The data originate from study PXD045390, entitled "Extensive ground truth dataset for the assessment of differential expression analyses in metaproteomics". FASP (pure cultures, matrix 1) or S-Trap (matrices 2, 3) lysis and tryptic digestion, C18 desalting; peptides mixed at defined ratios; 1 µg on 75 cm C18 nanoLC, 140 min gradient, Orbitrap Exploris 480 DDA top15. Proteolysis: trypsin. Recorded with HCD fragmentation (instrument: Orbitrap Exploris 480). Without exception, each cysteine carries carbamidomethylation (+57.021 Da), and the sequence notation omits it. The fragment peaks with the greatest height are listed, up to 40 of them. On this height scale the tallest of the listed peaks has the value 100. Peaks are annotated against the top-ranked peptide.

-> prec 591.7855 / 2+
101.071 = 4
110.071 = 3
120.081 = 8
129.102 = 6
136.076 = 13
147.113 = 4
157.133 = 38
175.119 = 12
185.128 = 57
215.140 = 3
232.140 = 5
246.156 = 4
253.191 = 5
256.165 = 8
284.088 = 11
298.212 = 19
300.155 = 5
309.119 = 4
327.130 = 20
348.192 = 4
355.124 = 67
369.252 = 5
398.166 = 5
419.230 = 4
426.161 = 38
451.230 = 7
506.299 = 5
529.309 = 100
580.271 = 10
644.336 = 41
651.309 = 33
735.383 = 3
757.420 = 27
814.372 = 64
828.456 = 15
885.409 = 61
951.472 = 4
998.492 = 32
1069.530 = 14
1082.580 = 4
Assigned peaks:
175.119	y1
232.140	y2
529.309	y5
644.336	y6
757.420	y7
828.456	y8
284.088	b3
355.124	b4
426.161	b5
327.130	a4
398.166	a5
256.165	int AAL
300.155	int ALD
101.071	immonium Q
Sequence: (-17.03)-QDGAALDPSLGR, probability 90%
Calculated mass: 1181.5677 Da
Cleavages seen: 7 of 11
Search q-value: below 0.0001
Neutral mass: 1181.556 Da
Probable second peptide in the scan: LALAYAEFER (2+, m/z 591.81): b2 185.128, b3 298.212, b4 369.252, y3 451.230, y4 580.271, y5 651.309, y6 814.372, y7 885.409, y8 998.492, y9 1069.530